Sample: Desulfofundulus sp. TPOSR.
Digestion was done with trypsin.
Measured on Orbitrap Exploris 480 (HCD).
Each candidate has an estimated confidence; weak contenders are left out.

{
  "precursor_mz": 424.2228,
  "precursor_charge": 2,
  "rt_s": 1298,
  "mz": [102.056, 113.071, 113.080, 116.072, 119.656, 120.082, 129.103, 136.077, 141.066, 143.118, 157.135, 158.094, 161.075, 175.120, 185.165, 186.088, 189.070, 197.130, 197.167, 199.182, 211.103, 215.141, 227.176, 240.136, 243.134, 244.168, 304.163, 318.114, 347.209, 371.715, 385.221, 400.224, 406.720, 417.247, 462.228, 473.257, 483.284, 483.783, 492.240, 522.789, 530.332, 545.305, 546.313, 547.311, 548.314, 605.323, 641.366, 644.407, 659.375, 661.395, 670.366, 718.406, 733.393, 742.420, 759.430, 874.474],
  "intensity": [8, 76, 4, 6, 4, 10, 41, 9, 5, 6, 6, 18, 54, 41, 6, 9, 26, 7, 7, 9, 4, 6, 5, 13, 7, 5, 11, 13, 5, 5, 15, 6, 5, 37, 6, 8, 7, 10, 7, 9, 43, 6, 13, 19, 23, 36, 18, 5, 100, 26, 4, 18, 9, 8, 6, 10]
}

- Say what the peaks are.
  175.120 (y1) | 304.163 (y2) | 417.247 (y3) | 530.332 (y4) | 659.375 (y5) | 189.070 (b2) | 318.114 (b3) | 158.094 (y1-17) | 400.224 (y3-17) | 641.366 (y5-18) | 161.075 (a2) | 199.182 (int(IL-28)) | 215.141 (int(EI-28)) | 227.176 (int(IL)) | 243.134 (int(EI)) | 102.056 (E immonium)

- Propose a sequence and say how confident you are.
  * GMEILER (confident, 99%)

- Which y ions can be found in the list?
  y1, y2, y3, y4 and y5.

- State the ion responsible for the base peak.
  m/z 659.375 corresponds to y5, i.e. the last 5 residues (EILER), charge 1+.